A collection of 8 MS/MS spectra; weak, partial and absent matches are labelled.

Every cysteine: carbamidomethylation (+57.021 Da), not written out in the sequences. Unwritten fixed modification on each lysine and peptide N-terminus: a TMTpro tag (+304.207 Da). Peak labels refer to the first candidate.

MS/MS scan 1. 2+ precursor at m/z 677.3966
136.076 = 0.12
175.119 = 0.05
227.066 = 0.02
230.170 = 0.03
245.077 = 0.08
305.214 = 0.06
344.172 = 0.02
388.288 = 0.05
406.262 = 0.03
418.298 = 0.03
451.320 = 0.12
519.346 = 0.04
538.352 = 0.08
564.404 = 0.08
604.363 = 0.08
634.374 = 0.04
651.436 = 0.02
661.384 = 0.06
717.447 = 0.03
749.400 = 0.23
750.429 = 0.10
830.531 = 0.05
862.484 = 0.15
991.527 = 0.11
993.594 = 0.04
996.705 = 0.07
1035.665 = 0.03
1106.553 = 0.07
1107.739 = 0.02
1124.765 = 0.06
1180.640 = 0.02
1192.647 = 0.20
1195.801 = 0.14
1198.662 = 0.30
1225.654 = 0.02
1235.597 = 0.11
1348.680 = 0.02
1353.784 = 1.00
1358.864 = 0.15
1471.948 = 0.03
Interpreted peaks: {"prec": 1353.784, "Y immonium": 136.076, "y5": 750.429, "b3": 604.363, "whole tag": 305.214, "y1": 175.119, "b5": 830.531, "b6": 993.594, "b4": 717.447, "y2-NH3": 344.172}
Peptide candidates:
* AIDLLYWR (0.90)
Neutral mass: 1352.779 Da

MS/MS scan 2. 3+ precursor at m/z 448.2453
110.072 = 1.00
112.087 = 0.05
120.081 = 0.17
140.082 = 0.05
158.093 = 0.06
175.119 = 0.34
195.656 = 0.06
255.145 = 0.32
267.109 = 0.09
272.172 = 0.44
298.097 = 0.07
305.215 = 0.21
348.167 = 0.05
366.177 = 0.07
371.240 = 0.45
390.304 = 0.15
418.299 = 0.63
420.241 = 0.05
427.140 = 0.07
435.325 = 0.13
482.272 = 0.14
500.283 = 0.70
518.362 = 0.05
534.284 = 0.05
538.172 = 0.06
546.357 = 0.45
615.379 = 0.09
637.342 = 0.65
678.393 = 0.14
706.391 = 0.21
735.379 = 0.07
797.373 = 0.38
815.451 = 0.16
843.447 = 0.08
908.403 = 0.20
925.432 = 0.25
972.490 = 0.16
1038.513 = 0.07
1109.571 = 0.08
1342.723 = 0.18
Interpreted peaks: {"H immonium": 110.072, "y4": 500.283, "y5": 637.342, "b1": 418.299, "b2": 546.357, "y3": 371.240, "y2": 272.172, "y6": 797.373, "y1": 175.119, "y2-NH3": 255.145, "y7": 925.432, "b3": 706.391, "whole tag": 305.215, "y7-NH3": 908.403, "prec": 1342.723, "a4": 815.451, "b5": 972.490, "a1": 390.304, "a3": 678.393, "y4-H2O": 482.272, "int HE": 267.109, "b4": 843.447, "int HEV": 366.177, "int CH": 298.097, "int CHE": 427.140, "y1-NH3": 158.093, "int HEV-H2O": 348.167, "R-NH3 immonium": 112.087, "a2": 518.362}
Peptide candidates:
* LQCHEVPR (0.98)
Neutral mass: 1341.714 Da

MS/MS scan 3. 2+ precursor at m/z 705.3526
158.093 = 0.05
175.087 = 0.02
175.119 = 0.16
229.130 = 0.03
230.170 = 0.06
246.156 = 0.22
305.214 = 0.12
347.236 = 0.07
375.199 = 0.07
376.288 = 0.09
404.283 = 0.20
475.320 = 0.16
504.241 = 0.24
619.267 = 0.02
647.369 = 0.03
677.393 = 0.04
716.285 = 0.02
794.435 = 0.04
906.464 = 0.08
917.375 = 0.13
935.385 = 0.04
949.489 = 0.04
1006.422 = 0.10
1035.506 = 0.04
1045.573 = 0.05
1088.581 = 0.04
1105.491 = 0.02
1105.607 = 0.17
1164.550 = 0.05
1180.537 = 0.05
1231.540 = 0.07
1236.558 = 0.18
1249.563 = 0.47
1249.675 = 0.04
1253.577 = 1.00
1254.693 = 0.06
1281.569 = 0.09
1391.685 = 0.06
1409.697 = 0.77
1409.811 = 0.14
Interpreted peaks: -
Peptide candidates: none found
Neutral mass: 1408.691 Da

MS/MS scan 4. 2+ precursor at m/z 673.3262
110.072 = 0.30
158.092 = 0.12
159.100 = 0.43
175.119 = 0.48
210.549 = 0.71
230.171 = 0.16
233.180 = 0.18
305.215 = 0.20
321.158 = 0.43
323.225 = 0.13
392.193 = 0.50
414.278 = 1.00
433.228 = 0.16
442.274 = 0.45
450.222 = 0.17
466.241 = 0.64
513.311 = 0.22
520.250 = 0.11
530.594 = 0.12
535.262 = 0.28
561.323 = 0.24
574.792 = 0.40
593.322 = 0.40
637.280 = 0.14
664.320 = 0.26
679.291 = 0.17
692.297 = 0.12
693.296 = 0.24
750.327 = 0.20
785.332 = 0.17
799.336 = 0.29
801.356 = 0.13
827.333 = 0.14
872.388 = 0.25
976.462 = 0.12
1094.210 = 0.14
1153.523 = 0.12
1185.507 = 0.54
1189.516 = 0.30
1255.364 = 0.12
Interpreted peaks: -
Peptide candidates: no peptide assigned
Neutral mass: 1344.638 Da

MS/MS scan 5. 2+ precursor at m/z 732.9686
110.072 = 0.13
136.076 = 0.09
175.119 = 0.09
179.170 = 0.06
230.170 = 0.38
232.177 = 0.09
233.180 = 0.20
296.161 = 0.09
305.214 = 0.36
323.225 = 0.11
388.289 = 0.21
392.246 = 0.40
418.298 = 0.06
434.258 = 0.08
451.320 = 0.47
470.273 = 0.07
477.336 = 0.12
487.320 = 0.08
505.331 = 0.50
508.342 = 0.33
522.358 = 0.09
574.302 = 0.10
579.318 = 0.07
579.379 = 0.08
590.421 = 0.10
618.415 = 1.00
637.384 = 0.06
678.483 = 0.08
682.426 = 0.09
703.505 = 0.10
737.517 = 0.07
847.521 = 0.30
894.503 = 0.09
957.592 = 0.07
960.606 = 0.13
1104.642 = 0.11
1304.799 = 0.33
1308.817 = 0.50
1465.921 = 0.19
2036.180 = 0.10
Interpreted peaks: {"b3": 618.415, "b2": 505.331, "y1": 451.320, "b1": 392.246, "whole tag": 305.214, "y2": 508.342, "y5": 847.521, "y6": 960.606, "a2": 477.336, "a3": 590.421, "b2-H2O": 487.320, "b6": 957.592, "y3": 637.384}
Peptide candidates:
* SILLPEGK (0.95)
Neutral mass: 1463.923 Da

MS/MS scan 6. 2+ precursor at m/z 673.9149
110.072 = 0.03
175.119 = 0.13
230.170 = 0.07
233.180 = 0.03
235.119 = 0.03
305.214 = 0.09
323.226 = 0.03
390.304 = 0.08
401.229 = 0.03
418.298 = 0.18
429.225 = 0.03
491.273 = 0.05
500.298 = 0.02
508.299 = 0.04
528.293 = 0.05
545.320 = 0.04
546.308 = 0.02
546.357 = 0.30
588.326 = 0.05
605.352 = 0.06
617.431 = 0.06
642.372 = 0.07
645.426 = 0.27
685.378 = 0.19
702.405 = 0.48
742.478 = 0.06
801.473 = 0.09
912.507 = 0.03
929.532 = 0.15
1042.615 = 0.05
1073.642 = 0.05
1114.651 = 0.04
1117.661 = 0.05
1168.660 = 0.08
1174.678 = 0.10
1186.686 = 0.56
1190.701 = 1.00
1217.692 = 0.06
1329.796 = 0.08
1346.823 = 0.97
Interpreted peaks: {"prec": 1346.823, "y6": 702.405, "b2": 546.357, "b3": 645.426, "y6-NH3": 685.378, "b1": 418.298, "y8": 929.532, "y1": 175.119, "y7": 801.473, "whole tag": 305.214, "a1": 390.304, "a3": 617.431, "y5": 605.352, "b4": 742.478, "y5-NH3": 588.326, "int PPPHV": 528.293, "y4-NH3": 491.273, "b7": 1073.642, "y4": 508.299, "H immonium": 110.072, "y8-NH3": 912.507, "int PPPH": 429.225, "int PH": 235.119}
Peptide candidates:
* LQVPPPHVR (0.99)
Neutral mass: 1345.815 Da

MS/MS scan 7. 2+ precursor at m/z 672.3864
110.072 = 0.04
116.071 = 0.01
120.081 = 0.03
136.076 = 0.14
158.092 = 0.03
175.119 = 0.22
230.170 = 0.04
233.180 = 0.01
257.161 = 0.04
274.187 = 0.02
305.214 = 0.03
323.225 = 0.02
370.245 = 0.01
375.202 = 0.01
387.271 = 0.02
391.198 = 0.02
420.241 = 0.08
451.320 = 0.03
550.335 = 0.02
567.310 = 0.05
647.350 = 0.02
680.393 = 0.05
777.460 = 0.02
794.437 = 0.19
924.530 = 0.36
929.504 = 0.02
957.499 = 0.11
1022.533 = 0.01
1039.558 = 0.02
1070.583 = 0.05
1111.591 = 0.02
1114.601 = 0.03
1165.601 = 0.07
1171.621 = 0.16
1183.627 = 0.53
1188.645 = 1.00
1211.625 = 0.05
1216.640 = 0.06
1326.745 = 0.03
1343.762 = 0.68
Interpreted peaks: {"prec": 1343.762, "y7": 924.530, "y1": 175.119, "b4": 794.437, "Y immonium": 136.076, "b5": 957.499, "b1": 420.241, "b3": 680.393, "b6": 1070.583, "b2": 567.310, "y2-NH3": 257.161, "F immonium": 120.081, "y1-NH3": 158.092, "whole tag": 305.214, "y4": 550.335, "y6": 777.460, "a5": 929.504, "int LNY": 391.198, "y5-NH3": 647.350, "y2": 274.187, "y3": 387.271, "int FLN": 375.202, "y3-NH3": 370.245}
Peptide candidates:
* DFLNYLVR (0.98)
Neutral mass: 1342.758 Da

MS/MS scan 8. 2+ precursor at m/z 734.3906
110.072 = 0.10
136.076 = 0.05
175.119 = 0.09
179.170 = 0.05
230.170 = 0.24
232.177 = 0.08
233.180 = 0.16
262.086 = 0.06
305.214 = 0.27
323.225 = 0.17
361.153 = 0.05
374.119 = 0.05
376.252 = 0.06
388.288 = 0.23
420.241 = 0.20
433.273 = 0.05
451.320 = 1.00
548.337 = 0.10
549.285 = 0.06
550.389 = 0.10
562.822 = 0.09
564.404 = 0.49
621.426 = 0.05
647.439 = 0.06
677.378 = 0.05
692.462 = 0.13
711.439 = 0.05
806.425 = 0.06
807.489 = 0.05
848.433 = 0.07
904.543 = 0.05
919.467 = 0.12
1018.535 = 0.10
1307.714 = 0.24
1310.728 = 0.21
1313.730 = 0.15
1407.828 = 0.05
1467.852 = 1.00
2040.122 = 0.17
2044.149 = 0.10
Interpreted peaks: {"whole tag": 305.214, "b1": 420.241, "y1": 175.119, "y6": 806.425, "y5": 677.378}
Peptide candidates:
* DQNELLEFR (0.90)
Neutral mass: 1466.767 Da

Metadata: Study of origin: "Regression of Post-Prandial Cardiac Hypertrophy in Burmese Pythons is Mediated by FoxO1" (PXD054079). Origin (species): Python bivittatus. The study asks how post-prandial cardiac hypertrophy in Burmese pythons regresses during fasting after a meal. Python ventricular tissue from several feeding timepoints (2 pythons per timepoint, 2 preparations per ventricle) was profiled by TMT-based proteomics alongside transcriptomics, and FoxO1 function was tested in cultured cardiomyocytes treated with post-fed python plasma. Proteins were proteolysed with trypsin. Measurements were performed with Q Exactive HF-X as the instrument. Multiply charged fragments may be listed at their singly charged m/z, since the data were charge-deconvoluted.